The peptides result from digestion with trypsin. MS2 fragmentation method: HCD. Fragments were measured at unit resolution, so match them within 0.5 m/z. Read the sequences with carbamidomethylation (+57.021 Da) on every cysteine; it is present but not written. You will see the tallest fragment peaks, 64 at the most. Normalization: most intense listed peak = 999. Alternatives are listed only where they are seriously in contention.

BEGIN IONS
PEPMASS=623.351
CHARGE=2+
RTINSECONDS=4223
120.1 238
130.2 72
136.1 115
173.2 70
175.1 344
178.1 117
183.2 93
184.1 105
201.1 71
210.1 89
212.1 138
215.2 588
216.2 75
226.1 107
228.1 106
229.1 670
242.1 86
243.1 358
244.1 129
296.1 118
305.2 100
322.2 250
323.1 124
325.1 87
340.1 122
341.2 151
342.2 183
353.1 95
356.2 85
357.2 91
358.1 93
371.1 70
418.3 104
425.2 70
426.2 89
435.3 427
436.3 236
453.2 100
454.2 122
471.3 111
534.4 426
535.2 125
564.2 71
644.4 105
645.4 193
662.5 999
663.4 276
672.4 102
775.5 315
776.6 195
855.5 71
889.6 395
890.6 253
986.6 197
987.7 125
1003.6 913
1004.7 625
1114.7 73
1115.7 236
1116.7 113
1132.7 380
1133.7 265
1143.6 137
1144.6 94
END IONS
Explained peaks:
  175.1 y1 +R
  322.2 y2 +F
  435.3 y3 +L
  534.4 y4 +V
  662.5 y5 +Q
  775.5 y6 +L
  889.6 y7 +N
  1003.6 y8 +N
  1132.7 y9 +E
  243.1 b2 +IE
  357.2 b3 +N
  471.3 b4 +N
  305.2 y2-NH3
  418.3 y3-NH3
  645.4 y5-NH3
  1114.7 y9-H2O
  453.2 b4-H2O
  454.2 b4-NH3
  215.2 a2
  120.1 imm F
  535.2 y4 iso1
  663.4 y5 iso1
  776.6 y6 iso1
  890.6 y7 iso1
  1004.7 y8 iso1
  1133.7 y9 iso1
Candidate: IENNLQVLFR (99%)
Mods: none
Explained intensity: 63%
Cleavages seen: 9 of 9